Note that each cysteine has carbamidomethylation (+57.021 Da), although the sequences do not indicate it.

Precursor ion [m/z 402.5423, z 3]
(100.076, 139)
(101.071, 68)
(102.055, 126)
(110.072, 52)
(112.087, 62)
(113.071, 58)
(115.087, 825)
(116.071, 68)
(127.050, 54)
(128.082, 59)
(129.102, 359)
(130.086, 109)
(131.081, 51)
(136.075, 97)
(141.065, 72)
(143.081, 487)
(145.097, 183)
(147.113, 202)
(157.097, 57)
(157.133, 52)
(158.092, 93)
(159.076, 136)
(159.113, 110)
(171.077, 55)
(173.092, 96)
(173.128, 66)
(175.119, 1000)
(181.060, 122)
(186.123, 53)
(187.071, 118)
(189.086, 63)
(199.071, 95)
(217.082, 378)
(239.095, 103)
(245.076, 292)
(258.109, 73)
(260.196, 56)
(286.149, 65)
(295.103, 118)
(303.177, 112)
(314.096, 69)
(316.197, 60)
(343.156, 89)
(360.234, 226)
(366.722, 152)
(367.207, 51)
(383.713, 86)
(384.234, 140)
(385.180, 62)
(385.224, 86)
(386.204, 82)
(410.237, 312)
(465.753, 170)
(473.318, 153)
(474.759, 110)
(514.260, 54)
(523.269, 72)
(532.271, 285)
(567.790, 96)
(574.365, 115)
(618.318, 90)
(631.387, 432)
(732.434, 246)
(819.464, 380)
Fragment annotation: 102.055 [imm(E)]; 112.087 [imm(R-NH3)]; 115.087 [a2]; 131.081 [int TG-CO]; 141.065 [int TG-H2O]; 143.081 [b2]; 158.092 [y1-NH3]; 159.076 [int TG]; 171.077 [int ST-H2O]; 175.119 [y1]; 186.123 [int GK]; 187.071 [int AD]; 189.086 [int ST]; 199.071 [int ES-H2O]; 217.082 [int ES]; 245.076 [int DE]; 258.109 [b3]; 316.197 [y6^2+]; 360.234 [y3]; 366.722 [y7^2+]; 410.237 [y8^2+]; 465.753 [y9-H2O^2+]; 473.318 [y4]; 474.759 [y9^2+]; 523.269 [y10-H2O^2+]; 532.271 [y10^2+]; 567.790 [y11^2+]; 574.365 [y5]; 631.387 [y6]; 732.434 [y7]; 819.464 [y8]
Interpretation: AADESTGTIGKR
Est. probability: 99%
Other possibilities: none found
PTMs: none; Mass error: +0.2 ppm; Bonds covered: 10 of 11; Protein: Fructose-bisphosphate aldolase (AXG93_4324s1250, A0A176VZW8); Position in protein: 28-39; Protein's organism: Marchantia polymorpha; Observed mass: 1204.605 Da; Cleavage: one end was not made by the enzyme; Stretches of unproven order: G10-K11

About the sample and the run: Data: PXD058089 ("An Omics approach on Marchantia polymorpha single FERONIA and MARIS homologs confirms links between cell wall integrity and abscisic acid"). The sample material stems from Marchantia polymorpha. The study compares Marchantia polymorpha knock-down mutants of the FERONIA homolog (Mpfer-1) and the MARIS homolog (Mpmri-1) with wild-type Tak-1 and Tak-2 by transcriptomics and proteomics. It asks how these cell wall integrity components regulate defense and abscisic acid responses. The sample: run type: fraction series; material: thallus with rhizoids; pooled conditions: Tak-1, Tak-2, Mpfer-1, Mpmri-1; extract: strong cation exchange fractionation; fraction: SCX fraction 7. Peptides were produced with trypsin as the protease. Peptides were fragmented with HCD and the spectra were recorded on Q Exactive Plus.